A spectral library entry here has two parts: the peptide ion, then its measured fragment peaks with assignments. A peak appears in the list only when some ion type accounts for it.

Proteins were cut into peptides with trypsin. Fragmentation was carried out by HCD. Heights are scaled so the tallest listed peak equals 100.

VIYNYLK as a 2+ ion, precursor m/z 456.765
129.10	37	y1-H2O
130.09	13	y1-NH3
136.08	50	immonium Y
147.11	23	y1
185.17	100	a2
213.16	15	b2
260.20	13	y2
391.20	12	internal IYN
423.26	17	y3
441.18	33	internal YNY
537.31	12	y4
700.37	75	y5
813.45	25	y6
Estimated probability: 99%

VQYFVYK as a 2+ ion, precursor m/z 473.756
101.07	30	immonium Q
120.08	100	immonium F
129.10	48	y1-H2O
130.09	29	y1-NH3
136.08	49	immonium Y
147.11	56	y1
211.11	24	b2-NH3
228.13	31	b2
292.17	10	y2-H2O
310.18	82	y2
409.25	25	y3
410.21	17	internal YFV
556.31	17	y4
719.38	46	y5
830.41	25	y6-NH3
847.43	19	y6
Estimated probability: 99%

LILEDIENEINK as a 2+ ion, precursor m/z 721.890
199.18	100	a2
215.14	15	internal LE-CO
227.18	63	b2
243.14	12	internal LE
244.13	6	y2-NH3
261.16	22	y2
340.26	5	b3
358.16	18	internal LED
373.13	6	internal ENE
374.24	8	y3
486.22	6	internal IENE
503.29	9	y4
584.33	5	b5
617.33	13	y5
746.37	17	y6
859.45	13	y7
974.49	26	y8
1103.52	33	y9
1199.58	6	y10-NH3
1216.61	51	y10
Estimated probability: 99%